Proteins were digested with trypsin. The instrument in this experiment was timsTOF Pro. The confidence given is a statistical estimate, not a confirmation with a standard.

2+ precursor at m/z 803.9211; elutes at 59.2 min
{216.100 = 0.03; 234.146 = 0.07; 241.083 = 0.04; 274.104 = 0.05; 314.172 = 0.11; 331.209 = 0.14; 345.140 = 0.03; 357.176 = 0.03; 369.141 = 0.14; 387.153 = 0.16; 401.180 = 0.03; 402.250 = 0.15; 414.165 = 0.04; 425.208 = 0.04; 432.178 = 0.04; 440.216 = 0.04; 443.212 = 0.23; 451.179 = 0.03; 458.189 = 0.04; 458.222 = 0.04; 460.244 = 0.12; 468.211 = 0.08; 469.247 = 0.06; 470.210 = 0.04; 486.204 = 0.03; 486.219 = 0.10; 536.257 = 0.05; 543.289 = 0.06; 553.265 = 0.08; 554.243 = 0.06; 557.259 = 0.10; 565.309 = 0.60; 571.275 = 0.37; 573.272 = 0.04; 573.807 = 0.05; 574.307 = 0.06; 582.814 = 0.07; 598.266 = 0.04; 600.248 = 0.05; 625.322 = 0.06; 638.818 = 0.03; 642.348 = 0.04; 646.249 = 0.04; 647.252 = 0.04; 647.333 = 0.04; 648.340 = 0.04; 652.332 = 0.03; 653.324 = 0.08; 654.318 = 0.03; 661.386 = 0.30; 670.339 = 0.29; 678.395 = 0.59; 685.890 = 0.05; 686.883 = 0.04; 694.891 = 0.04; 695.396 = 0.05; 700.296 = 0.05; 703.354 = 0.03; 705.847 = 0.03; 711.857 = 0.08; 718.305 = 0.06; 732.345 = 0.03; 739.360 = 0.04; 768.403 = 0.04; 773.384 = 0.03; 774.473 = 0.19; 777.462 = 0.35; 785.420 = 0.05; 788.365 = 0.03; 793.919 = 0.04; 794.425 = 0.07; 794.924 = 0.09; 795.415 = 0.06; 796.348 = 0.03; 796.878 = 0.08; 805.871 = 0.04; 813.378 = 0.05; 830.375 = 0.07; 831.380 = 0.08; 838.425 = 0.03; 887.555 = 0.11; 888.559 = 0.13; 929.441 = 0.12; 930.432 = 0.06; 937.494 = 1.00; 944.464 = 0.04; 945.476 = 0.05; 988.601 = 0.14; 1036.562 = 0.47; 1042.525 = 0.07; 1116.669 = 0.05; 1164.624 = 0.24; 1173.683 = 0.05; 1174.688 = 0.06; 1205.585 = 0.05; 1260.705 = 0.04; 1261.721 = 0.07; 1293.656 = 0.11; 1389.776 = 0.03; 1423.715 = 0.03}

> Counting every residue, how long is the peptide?
Its length is 14 residues.

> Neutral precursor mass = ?
From (m/z − 1.00728) × 2 we get 1605.828 Da.

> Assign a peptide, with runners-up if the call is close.
AIEEQVC[Carbamidomethyl]VIYAGVR (0.99)

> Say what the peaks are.
314.17 b3; 331.21 y3; 357.18 internal-EQV; 369.14 internal-EEQ-H2O; 387.15 internal-EEQ; 402.25 y4; 425.21 b4-H2O; 443.21 b4; 469.25 y8^2+; 486.22 internal-EEQV; 536.26 internal-C[Carbamidomethyl]VIY; 553.27 b5-H2O; 554.24 b5-NH3; 565.31 y5; 571.28 b5; 574.31 y10-NH3^2+; 582.81 y10^2+; 638.82 y11-NH3^2+; 642.35 a6; 647.33 y11^2+; 652.33 b6-H2O; 653.32 b6-NH3; 670.34 b6; 678.40 y6; 703.35 y12-NH3^2+; 711.86 y12^2+; 768.40 y13^2+; 777.46 y7; 794.92 parent-H2O^2+; 795.42 parent-NH3^2+; 830.38 b7; 929.44 b8; 937.49 y8; 1036.56 y9; 1042.53 b9; 1164.62 y10; 1205.59 b10; 1293.66 y11